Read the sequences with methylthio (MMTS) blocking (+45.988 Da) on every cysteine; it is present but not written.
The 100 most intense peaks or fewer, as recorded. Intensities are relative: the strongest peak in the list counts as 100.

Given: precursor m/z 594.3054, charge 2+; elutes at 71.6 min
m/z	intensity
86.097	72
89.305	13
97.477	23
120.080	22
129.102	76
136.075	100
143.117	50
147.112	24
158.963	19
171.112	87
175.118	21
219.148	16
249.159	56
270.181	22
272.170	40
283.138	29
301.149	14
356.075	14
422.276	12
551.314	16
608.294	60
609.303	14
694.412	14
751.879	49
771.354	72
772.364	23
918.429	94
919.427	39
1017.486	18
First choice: AVVFYSSASTR
P(correct): 0.99
Mods: none | Explained intensity: 56% | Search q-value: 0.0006 | Protein's organism: Saccharomyces cerevisiae | Observed mass: 1186.596 Da | Residues whose order the peaks leave open: A1-V2, S6-T10
Interpreted peaks: 120.080 (imm F), 136.075 (imm Y), 143.117 (a2), 171.112 (b2), 175.118 (y1), 270.181 (b3), 608.294 (y6), 609.303 (y6 M+1), 771.354 (y7), 772.364 (y7 M+1), 918.429 (y8), 919.427 (y8 M+1), 1017.486 (y9)

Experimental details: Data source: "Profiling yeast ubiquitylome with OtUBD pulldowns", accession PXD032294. Species of origin: Saccharomyces cerevisiae. Conditions of this sample: material: whole cell lysate, affinity pulldown eluate; medium: YPD; time: mid-exponential phase. Proteins were cut into peptides with trypsin. These spectra were measured on Q Exactive.